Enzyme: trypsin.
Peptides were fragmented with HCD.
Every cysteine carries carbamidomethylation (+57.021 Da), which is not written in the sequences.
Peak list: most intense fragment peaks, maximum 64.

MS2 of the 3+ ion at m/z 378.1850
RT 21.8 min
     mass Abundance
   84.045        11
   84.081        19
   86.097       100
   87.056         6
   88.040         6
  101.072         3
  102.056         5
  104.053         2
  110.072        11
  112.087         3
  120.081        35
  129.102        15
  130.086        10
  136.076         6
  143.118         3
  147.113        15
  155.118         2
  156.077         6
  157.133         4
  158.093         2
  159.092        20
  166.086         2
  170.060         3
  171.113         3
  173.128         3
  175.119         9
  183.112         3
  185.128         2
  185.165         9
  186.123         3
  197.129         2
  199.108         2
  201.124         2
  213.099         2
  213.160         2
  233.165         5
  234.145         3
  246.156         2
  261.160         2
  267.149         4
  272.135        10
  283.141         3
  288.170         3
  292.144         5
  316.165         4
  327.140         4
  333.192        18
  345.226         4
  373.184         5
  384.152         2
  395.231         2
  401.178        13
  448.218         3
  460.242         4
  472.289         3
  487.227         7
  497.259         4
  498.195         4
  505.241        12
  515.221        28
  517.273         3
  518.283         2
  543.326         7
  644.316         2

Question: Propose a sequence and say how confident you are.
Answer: RDENIGDWK, probability 0.99

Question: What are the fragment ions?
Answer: {"y1": 147.113, "y2": 333.192, "y3": 448.218, "y4": 505.241, "b2": 272.135, "b3": 401.178, "b4": 515.221, "y1-H2O": 129.102, "y1-NH3": 130.086, "y2-NH3": 316.165, "y4-H2O": 487.227, "b3-NH3": 384.152, "b4-NH3": 498.195, "a3": 373.184, "int(IG-CO)": 143.118, "int(IG)": 171.113, "imm E-H2O": 84.045, "imm K-NH3": 84.081, "imm L/I": 86.097, "imm N": 87.056, "imm D": 88.040, "imm E": 102.056, "imm R-NH3": 112.087, "imm W": 159.092}

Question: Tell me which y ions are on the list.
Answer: y1, y2, y3 and y4.

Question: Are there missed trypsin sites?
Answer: Uncut after R1; total 1.

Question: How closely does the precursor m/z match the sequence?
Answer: m/z (calc) = 378.1842; error = +2.0 ppm.

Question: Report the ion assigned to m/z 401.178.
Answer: The identity of the m/z 401.178 peak is b3: the first 3 residues (RDE), charge 1+.